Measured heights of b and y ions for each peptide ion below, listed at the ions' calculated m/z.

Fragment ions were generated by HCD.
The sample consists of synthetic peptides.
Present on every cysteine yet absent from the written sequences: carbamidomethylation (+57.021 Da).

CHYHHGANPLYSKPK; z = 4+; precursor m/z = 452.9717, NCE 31
x=977.380 y=1 [b(8)]
x=622.356 y=28 [y(5)]
x=598.219 y=2 [b(4)]
x=537.720 y=9 [b(9)^2]
x=489.193 y=100 [b(8)^2]
x=461.160 y=2 [b(3)]
x=459.293 y=7 [y(4)]
x=432.172 y=4 [b(7)^2]
x=396.653 y=2 [b(6)^2]
x=372.261 y=2 [y(3)]
x=298.097 y=4 [b(2)]
x=244.166 y=13 [y(2)]

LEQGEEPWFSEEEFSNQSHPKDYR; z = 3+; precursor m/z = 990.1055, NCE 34
x=1852.810 y=5 [y(15)]
x=1636.735 y=5 [y(13)]
x=1507.692 y=5 [y(12)]
x=1378.650 y=9 [y(11)]
x=1299.562 y=3 [y(21)^2]
x=1231.581 y=16 [y(10)]
x=1206.530 y=4 [y(19)^2]
x=1144.549 y=11 [y(9)]
x=1142.009 y=23 [y(18)^2]
x=1093.482 y=5 [y(17)^2]
x=1030.506 y=7 [y(8)]
x=1000.443 y=11 [y(16)^2]
x=926.908 y=12 [y(15)^2]
x=902.448 y=17 [y(7)]
x=818.871 y=6 [y(13)^2]
x=815.416 y=18 [y(6)]
x=689.829 y=4 [y(11)^2]
x=686.299 y=3 [b(6)]
x=678.357 y=81 [y(5)]
x=581.304 y=4 [y(4)]
x=557.257 y=4 [b(5)]
x=453.209 y=14 [y(3)]
x=371.193 y=10 [b(3)]
x=338.182 y=100 [y(2)]
x=243.134 y=22 [b(2)]
x=175.119 y=14 [y(1)]

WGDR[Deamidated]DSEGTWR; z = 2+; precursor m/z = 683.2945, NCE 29
x=1179.503 y=21 [y(10)]
x=1122.481 y=10 [y(9)]
x=1007.454 y=8 [y(8)]
x=850.369 y=100 [y(7)]
x=735.342 y=54 [y(6)]
x=648.310 y=20 [y(5)]
x=631.247 y=2 [b(5)]
x=519.267 y=46 [y(4)]
x=462.246 y=7 [y(3)]
x=361.198 y=15 [y(2)]
x=359.135 y=11 [b(3)]
x=244.108 y=9 [b(2)]
x=175.119 y=13 [y(1)]

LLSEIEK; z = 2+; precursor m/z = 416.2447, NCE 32
x=718.398 y=37 [y(6)]
x=605.314 y=100 [y(5)]
x=518.282 y=7 [y(4)]
x=443.250 y=3 [b(4)]
x=389.239 y=27 [y(3)]
x=276.155 y=35 [y(2)]
x=227.175 y=13 [b(2)]
x=147.113 y=16 [y(1)]